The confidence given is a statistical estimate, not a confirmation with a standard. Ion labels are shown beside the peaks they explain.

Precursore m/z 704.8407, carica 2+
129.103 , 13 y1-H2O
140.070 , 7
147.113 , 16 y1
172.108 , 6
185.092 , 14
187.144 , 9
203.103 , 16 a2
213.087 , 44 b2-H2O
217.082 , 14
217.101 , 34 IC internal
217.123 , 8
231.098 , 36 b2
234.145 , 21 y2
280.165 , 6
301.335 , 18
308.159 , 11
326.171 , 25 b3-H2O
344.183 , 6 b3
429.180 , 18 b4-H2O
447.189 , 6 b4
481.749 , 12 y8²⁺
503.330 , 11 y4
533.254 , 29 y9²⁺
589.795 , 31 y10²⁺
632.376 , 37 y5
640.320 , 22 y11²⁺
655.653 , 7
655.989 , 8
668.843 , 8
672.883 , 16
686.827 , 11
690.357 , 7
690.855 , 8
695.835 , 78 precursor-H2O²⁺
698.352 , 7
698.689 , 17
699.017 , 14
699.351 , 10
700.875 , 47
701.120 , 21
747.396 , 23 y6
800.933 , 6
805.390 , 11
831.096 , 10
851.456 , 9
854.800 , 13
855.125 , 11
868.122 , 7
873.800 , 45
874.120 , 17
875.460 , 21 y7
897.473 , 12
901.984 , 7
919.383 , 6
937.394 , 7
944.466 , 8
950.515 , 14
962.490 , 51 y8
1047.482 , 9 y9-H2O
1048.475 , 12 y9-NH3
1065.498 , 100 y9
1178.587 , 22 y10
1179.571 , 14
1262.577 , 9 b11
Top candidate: ETICSQDERISK, probability 99%
Theoretical neutral mass: 1407.6664 Da; Share of listed intensity explained: 60%; Bond coverage: 10 of 11; Protein match: Coronin-1C (Coro1c, Q9WUM4); Protein positions: 453-464; Precursor neutral mass: 1407.667 Da

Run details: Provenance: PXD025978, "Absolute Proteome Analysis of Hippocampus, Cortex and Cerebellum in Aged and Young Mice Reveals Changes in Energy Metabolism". Species: Mus musculus. The sample: strain: C57BL/10J; extract: SDS lysate, MED FASP LysC and trypsin digest. The proteins had been digested by trypsin. Mass spectrometer: Q Exactive HF. Fragmentation method: HCD.